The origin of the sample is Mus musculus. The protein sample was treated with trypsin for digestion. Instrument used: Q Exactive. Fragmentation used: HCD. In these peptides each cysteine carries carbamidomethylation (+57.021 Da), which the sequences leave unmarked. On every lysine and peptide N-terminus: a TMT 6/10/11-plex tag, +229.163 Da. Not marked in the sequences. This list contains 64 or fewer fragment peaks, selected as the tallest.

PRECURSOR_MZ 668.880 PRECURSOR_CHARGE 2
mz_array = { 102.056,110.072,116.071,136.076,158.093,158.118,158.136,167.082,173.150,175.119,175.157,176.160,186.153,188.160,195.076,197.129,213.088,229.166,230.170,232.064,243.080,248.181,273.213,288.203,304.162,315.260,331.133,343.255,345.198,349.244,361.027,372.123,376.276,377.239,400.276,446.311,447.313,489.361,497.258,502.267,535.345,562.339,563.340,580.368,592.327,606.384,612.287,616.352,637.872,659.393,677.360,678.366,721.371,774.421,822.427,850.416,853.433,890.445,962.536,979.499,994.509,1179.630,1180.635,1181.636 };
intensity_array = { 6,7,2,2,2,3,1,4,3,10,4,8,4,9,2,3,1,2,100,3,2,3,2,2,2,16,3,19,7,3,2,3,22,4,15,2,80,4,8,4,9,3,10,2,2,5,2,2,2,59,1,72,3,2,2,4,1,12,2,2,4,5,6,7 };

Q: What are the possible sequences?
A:
#1 LGYDPDAK	almost certain

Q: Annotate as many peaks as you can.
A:
| m/z | ion |
|---|---|
| 376.28 | y1 |
| 447.31 | y2 |
| 562.34 | y3 |
| 659.39 | y4 |
| 774.42 | y5 |
| 994.51 | y7 |
| 343.26 | b1 |
| 400.28 | b2 |
| 563.34 | b3 |
| 678.37 | b4 |
| 890.45 | b6 |
| 315.26 | a1 |
| 535.35 | a3 |
| 213.09 | internal DP |
| 136.08 | imm(Y) |
| 230.17 | tag ion |